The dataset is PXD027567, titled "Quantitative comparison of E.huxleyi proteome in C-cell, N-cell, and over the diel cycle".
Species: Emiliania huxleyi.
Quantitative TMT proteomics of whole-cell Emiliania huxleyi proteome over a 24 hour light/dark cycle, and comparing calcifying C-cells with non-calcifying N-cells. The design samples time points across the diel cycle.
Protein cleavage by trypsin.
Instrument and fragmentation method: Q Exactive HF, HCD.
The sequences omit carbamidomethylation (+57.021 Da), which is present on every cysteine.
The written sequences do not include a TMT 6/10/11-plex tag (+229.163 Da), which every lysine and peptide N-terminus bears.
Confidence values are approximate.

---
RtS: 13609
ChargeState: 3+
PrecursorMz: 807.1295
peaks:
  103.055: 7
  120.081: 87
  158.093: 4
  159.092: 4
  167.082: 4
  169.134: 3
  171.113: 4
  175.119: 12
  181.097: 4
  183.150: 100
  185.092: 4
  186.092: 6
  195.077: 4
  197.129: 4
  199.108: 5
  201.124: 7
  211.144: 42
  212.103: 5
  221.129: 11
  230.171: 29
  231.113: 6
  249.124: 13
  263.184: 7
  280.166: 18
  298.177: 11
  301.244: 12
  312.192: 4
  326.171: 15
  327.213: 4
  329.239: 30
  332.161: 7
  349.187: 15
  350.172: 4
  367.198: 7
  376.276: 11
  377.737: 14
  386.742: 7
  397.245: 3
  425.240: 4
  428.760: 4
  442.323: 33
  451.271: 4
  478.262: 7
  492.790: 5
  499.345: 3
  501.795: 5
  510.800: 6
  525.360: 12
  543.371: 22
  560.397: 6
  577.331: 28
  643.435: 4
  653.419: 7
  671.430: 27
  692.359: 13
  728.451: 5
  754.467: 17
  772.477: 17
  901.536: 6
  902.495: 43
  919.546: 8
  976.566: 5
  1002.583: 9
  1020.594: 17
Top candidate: VLTQTFTPLSSLPIDVTTTR
Confidence: firm
Modified residues: only the fixed ones | Theoretical neutral mass: 2418.3573 Da | Backbone bonds with an ion: 12 of 19 | Neutral mass: 2418.367 Da | Order not shown by the fragments: P8-L12, P13-I14
Marked peaks: 120.081 [Imm-F]; 158.093 [y1-NH3]; 171.113 [internal TP-CO]; 175.119 [y1]; 181.097 [internal TP-H2O]; 183.150 [internal PL-CO]; 199.108 [internal TP]; 201.124 [internal LS]; 211.144 [internal PL]; 221.129 [internal TF-CO]; 230.171 [cleaved tag]; 231.113 [internal TF-H2O]; 249.124 [internal TF]; 280.166 [y5-H2O^2]; 298.177 [internal PLS]; 301.244 [a1]; 312.192 [internal TPL]; 326.171 [internal PID]; 329.239 [b1]; 332.161 [internal TFT-H2O]; 350.172 [internal TFT]; 425.240 [internal PIDV]; 442.323 [b2]; 478.262 [y4]; 525.360 [b3-H2O]; 543.371 [b3]; 577.331 [y5]; 643.435 [a4]; 653.419 [b4-H2O]; 671.430 [b4]; 692.359 [y6]; 754.467 [b5-H2O]; 772.477 [b5]; 901.536 [b6-H2O]; 902.495 [y8]; 919.546 [b6]; 1002.583 [b7-H2O]; 1020.594 [b7]